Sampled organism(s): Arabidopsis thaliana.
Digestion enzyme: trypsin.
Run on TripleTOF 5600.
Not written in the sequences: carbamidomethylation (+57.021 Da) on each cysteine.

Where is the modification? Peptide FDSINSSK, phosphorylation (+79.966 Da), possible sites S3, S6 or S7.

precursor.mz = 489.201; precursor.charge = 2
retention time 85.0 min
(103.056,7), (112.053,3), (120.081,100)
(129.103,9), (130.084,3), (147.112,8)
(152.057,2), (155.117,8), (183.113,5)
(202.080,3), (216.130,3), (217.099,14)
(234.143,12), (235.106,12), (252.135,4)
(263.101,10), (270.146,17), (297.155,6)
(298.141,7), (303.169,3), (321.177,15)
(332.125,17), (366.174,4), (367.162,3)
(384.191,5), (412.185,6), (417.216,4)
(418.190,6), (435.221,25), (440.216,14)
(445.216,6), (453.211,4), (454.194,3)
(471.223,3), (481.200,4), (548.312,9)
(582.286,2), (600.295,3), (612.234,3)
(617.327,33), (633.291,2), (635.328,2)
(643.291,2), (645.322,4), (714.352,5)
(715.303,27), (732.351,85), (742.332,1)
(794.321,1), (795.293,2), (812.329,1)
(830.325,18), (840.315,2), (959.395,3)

y(3) at 321.177, y(4) at 435.221 and y(5) at 548.312: consistent with S3, not with S6. With the modification on S3 there is a fit to y(2) at 234.143, y(3) at 321.177 and y(4) at 435.221; with it on S7 there is not. The modification lies on S3, hence FDS[Phospho]INSSK.

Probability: 99%
Fragment matches: immonium F (120.08); y(7)-H3PO4 (732.35); y(6)-H3PO4 (617.33); y(6) (715.30); y(4) (435.22); y(7) (830.33); b(3)-H3PO4 (332.13); y(3) (321.18); precursor-H3PO4^2 (440.22); y(2) (234.14); a(2) (235.11); b(2) (263.10); y(1)-H2O (129.10); y(5) (548.31); y(1) (147.11); y(4)-NH3 (418.19); b(4)-H3PO4 (445.22); y(4)-H2O (417.22); y(1)-NH3 (130.08); internal NS (202.08); y(3)-H2O (303.17); y(2)-H2O (216.13); y(7)-H2O (812.33)